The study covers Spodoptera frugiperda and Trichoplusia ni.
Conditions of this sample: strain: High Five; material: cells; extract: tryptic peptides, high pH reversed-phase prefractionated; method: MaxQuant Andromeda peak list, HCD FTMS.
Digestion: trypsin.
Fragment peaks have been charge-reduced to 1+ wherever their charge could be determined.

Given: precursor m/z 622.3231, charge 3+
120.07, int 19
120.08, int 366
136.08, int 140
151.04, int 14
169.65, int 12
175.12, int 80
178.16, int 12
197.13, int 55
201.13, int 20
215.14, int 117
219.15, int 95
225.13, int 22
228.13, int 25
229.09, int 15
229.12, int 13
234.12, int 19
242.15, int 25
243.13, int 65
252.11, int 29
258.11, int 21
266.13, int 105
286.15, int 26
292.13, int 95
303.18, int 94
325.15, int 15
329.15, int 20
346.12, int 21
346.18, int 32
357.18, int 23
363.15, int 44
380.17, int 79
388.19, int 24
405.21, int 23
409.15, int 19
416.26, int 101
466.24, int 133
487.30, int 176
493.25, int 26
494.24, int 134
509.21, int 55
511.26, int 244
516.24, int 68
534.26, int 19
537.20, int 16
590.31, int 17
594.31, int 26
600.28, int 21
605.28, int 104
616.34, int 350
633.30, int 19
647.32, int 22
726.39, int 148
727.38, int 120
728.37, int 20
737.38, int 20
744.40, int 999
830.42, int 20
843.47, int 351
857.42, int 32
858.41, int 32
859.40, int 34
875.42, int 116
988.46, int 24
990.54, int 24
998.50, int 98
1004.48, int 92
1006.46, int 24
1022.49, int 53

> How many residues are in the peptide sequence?
Length: 15 residues.

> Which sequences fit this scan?
1) ELYQLNNFVQEAIQR - 0.99

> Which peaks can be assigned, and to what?
120.08,immonium F
136.08,immonium Y
175.12,y(1)
215.14,a(2)
225.13,b(2)-H2O
228.13,LN internal
229.09,NN internal
242.15,QL internal
243.13,b(2)
258.11,QE internal
286.15,y(2)-NH3
292.13,YQ internal
303.18,y(2)
329.15,QEA internal
357.18,VQE internal
388.19,b(3)-H2O
405.21,LYQ internal
416.26,y(3)
487.30,y(4)
516.24,b(4)-H2O
534.26,b(4)
616.34,y(5)
726.39,y(6)-H2O
727.38,y(6)-NH3
744.40,y(6)
843.47,y(7)
857.42,b(7)-H2O
858.41,b(7)-NH3
859.40,b(7)-NH3 M+1
875.42,b(7)
990.54,y(8)
1004.48,b(8)-H2O
1022.49,b(8)

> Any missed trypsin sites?
No, none.

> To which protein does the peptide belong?
SFRICE_019526 (LOC118268857, A0A2H1VDG5, Spodoptera frugiperda), residues 186 to 200; the same sequence is also encoded elsewhere (other genes: 1).